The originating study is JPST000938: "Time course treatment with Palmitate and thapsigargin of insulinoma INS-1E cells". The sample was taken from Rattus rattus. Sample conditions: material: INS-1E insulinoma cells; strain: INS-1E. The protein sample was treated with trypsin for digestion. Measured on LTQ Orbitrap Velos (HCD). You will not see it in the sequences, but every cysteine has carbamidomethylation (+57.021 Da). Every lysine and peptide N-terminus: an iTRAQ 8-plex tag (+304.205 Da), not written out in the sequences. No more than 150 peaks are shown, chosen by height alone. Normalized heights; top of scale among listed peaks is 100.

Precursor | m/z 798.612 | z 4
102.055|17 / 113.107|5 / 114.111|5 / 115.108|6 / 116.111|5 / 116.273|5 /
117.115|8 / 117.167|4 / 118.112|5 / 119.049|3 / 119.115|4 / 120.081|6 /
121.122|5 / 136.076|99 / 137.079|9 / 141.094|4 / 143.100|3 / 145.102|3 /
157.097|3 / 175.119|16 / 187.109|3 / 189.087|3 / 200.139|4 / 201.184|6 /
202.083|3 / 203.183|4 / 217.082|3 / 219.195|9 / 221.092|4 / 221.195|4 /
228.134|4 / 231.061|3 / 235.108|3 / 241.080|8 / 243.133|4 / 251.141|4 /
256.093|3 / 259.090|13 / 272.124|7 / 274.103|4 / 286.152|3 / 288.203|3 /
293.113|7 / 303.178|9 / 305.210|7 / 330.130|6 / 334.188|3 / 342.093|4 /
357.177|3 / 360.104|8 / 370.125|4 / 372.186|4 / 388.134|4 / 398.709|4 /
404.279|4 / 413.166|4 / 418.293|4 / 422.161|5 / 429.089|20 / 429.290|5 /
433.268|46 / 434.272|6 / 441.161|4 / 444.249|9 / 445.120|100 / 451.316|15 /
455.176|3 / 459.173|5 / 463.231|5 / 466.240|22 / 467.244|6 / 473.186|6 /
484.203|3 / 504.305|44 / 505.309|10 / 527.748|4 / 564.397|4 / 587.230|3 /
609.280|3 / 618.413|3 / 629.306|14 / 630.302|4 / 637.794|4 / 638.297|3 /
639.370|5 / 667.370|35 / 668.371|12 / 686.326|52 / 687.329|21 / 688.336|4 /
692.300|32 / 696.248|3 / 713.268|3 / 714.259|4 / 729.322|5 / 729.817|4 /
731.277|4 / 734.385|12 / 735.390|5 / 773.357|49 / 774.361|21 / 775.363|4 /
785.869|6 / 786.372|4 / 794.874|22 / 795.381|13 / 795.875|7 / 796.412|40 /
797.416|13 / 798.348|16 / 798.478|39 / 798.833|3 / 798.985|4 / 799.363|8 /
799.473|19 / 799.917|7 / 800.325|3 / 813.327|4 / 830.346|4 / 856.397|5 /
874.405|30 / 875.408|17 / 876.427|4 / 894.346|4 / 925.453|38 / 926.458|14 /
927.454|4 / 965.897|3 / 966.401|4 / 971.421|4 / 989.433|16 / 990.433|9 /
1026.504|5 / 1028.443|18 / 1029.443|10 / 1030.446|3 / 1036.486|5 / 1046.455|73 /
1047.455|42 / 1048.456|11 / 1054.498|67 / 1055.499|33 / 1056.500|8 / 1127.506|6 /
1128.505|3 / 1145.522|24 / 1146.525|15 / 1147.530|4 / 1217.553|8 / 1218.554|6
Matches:
  QAYEEEYGSNLEDDVVGDTSGYYQR | 0.99
Mods: only the fixed ones
Elemental formula: C130[13C]7H199N34[15N]O53
Calculated monoisotopic mass: 3190.4158 Da
Residues the ladder does not order: G8-V15
What each peak is:
immonium E 102.055
reporter 113.107
reporter 114.111
reporter 115.108
reporter 116.111
reporter 117.115
reporter 118.112
reporter 119.115
reporter 121.122
immonium Y 136.076
immonium Y isotope 137.079
internal-VG 157.097
y1 175.119
internal-TS 189.087
internal-NL-CO 200.139
internal-SN 202.083
internal-DT 217.082
internal-YG 221.092
internal-NL 228.134
internal-DD 231.061
internal-AY 235.108
internal-EE-H2O 241.080
internal-LE 243.133
internal-GDT-H2O 256.093
internal-EE 259.090
internal-VGD 272.124
internal-GDT 274.103
y2-NH3 286.152
internal-YE 293.113
y2 303.178
tag ion 305.210
internal-DDV 330.130
internal-EDD-H2O 342.093
internal-NLE 357.177
internal-EDD 360.104
internal-EEE-H2O 370.125
internal-GSNL 372.186
internal-EEE 388.134
internal-YEE 422.161
b1 433.268
b1 isotope 434.272
internal-EDDV 459.173
y3 466.240
y3 isotope 467.244
internal-LEDD 473.186
b2 504.305
b2 isotope 505.309
y4 629.306
y4 isotope 630.302
a3 639.370
b3 667.370
b3 isotope 668.371
y5 686.326
y5 isotope 687.329
y5 2nd isotope 688.336
y6 773.357
y6 isotope 774.361
y6 2nd isotope 775.363
b4 796.412
b4 isotope 797.416
y7-H2O 856.397
y7 874.405
y7 isotope 875.408
b5 925.453
b5 isotope 926.458
b5 2nd isotope 927.454
y8-H2O 971.421
y8 989.433
y8 isotope 990.433
a6 1026.504
y9-H2O 1028.443
y9-H2O isotope 1029.443
y9-H2O 2nd isotope 1030.446
b6-H2O 1036.486
y9 1046.455
y9 isotope 1047.455
y9 2nd isotope 1048.456
b6 1054.498
b6 isotope 1055.499
b6 2nd isotope 1056.500
y10-H2O 1127.506
y10-H2O isotope 1128.505
y10 1145.522
y10 isotope 1146.525
y10 2nd isotope 1147.530
b7 1217.553
b7 isotope 1218.554